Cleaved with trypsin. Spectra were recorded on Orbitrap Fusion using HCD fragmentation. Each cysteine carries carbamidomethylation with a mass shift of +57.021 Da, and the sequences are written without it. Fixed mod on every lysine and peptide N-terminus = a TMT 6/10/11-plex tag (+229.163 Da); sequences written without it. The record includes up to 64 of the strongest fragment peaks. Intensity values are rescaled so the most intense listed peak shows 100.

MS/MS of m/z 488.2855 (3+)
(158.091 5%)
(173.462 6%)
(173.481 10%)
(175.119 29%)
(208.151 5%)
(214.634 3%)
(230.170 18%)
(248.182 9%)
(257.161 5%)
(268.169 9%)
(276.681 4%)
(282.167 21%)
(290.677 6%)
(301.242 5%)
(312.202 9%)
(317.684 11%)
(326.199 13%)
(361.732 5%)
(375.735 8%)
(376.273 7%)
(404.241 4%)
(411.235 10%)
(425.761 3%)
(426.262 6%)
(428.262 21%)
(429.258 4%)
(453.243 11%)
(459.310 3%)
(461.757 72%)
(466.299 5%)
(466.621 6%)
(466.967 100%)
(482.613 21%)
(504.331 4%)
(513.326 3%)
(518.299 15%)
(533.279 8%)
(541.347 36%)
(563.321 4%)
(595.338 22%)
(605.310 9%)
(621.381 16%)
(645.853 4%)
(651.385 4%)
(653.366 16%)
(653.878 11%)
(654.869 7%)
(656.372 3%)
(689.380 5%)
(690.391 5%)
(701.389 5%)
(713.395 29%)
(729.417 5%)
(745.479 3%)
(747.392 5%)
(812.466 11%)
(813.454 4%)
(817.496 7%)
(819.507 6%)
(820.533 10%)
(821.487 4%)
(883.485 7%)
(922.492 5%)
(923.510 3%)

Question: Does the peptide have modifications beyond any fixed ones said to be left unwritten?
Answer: None.

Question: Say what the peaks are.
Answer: 175.12: y1 +R | 428.26: y4 +PGV | 214.63: y4 2+ | 541.35: y5 +I | 656.37: y6 +D | 713.40: y7 +G | 812.47: y8 +V | 883.49: y9 +A | 290.68: b3 2+ +RGH | 651.39: b4 +A | 326.20: b4 2+ | 375.74: b5 2+ +V | 404.24: b6 2+ +G | 922.49: b7 +D | 461.76: b7 2+ | 518.30: b8 2+ +I | 595.34: b10 2+ +PG | 158.09: y1-NH3 | 257.16: y2-NH3 | 411.24: y4-NH3 | 426.26: b2-NH3 | 563.32: b3-NH3 | 282.17: b3-NH3 2+ | 317.68: b4-NH3 2+ | 453.24: b7-NH3 2+ | 482.61: prec-NH3 3+ | 268.17: int. IPG | 230.17: tag ion

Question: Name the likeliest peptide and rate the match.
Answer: RGHAVGDIPGVR [almost certain, 99%]

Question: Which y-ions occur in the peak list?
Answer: y1, y4, y5, y6, y7, y8 and y9.

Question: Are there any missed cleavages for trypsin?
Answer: missed=1; after R1.

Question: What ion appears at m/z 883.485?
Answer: The m/z 883.485 peak is y9, meaning the last 9 residues (AVGDIPGVR), charge 1+.